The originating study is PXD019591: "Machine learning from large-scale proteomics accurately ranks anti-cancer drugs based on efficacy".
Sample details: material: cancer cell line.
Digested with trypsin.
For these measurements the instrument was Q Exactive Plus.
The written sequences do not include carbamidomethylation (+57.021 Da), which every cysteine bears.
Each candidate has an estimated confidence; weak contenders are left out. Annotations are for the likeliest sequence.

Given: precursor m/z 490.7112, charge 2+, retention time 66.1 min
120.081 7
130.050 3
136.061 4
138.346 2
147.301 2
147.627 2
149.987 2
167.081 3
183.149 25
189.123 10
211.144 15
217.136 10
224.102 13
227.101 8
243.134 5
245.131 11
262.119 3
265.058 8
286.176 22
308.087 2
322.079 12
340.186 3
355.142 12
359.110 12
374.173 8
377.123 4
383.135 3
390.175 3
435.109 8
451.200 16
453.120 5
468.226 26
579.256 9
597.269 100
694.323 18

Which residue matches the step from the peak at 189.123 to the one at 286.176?
The match is proline (P): gap 97.053, residue mass 97.053.

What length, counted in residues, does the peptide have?
The peptide is 9 residues long.

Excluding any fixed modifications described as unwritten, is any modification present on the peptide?
The answer is yes: phosphorylation on S1.

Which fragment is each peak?
b2-H3PO4+ at 167.081; int PL-CO at 183.149; y2+ at 189.123; int PL at 211.144; int ML-CO at 217.136; b3-H3PO4+ at 224.102; int EP at 227.101; int LE at 243.134; int ML at 245.131; b2+ at 265.058; y3+ at 286.176; b3+ at 322.079; int LEP at 340.186; b4-H3PO4+ at 355.142; int MLE at 374.173; b4-H2O+ at 435.109; b4+ at 453.120; b5-H3PO4+ at 468.226; b6-H3PO4+ at 597.269; b7-H3PO4+ at 694.323

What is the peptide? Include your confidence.
S[Phospho]PGMLEPLG, 0.99

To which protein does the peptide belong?
Serine/arginine repetitive matrix protein 2 (SRRM2, Q9UQ35), residues 2132 to 2140.

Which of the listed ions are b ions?
b2, b3 and b4.

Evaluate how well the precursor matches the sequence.
Referenced to the computed m/z of 490.7116, the error is -0.8 ppm.